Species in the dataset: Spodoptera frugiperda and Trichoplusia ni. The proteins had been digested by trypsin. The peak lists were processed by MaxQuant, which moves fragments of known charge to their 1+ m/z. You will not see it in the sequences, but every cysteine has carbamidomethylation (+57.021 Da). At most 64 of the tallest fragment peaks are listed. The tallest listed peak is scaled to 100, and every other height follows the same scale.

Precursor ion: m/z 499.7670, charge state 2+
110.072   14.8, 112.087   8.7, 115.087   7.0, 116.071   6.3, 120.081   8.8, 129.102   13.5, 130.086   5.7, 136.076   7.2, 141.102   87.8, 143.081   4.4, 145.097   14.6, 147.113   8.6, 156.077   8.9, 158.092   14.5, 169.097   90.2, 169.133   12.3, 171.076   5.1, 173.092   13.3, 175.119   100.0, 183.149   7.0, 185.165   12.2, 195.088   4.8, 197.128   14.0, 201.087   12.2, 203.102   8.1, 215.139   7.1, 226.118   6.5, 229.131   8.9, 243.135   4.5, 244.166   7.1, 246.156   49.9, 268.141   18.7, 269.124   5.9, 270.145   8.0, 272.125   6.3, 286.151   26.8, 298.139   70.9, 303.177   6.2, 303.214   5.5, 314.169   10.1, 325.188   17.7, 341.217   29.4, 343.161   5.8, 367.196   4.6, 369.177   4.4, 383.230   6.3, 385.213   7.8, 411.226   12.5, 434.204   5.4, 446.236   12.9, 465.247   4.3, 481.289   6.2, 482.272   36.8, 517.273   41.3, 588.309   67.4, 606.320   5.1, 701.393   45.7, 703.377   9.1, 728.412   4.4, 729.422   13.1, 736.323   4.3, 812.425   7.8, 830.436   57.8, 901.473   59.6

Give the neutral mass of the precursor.
997.519 Da, where the mass equals 2 times (m/z − 1.00728).

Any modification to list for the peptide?
No, none.

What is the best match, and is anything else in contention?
{"PAELAAAEAR": "99%"}

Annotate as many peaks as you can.
112.087 is Imm-R-17, 115.087 is AA-28 internal, 141.102 is a2, 143.081 is AA internal, 158.092 is y1-17, 169.097 is b2, 173.092 is AE-28 internal, 175.119 is y1, 201.087 is AE internal, 215.139 is EL-28 internal, 229.131 is y2-17, 243.135 is EL internal, 246.156 is y2, 270.145 is a3, 272.125 is AAE internal, 298.139 is b3, 314.169 is AEL internal, 343.161 is AAAE internal, 383.230 is a4, 411.226 is b4, 446.236 is y4, 517.273 is y5, 588.309 is y6, 606.320 is b7-18, 701.393 is y7, 812.425 is y8-18, 830.436 is y8, 901.473 is y9

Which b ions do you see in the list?
b2, b3 and b4.

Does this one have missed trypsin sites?
Missed cleavages: none.

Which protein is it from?
Dynactin subunit 2 (LOC118269162, A0A2H1W8L2, Spodoptera frugiperda), residues 245 to 254.

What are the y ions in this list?
y1, y2, y4, y5, y6, y7, y8 and y9.